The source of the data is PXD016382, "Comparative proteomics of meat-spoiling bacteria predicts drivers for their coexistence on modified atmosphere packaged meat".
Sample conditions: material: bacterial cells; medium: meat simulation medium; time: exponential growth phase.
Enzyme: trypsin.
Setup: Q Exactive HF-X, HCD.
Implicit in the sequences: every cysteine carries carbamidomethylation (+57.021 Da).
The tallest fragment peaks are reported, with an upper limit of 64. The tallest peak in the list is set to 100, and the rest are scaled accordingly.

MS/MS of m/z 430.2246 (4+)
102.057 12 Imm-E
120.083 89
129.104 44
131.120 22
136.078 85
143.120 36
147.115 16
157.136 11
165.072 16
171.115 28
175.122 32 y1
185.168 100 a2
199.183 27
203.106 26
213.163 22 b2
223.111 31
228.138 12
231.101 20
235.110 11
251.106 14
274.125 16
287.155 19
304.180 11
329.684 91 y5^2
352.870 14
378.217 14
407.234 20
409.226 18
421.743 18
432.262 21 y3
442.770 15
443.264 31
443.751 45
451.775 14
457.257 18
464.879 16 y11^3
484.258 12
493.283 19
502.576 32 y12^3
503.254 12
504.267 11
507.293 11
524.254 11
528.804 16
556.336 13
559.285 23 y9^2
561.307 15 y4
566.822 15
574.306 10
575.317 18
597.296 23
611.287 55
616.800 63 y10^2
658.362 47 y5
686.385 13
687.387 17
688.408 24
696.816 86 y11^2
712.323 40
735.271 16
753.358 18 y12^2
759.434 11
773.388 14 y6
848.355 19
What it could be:
  VILCDSEKDPEKER, probability 0.99
Mods: only the fixed ones
Theoretical neutral mass: 1716.8352 Da
Precursor error: +19.8 ppm
Explained intensity: 35%
Bond coverage: 9 of 13
Neutral mass: 1716.869 Da
Order taken from the database: V1-I2, S6-K8, K12-E13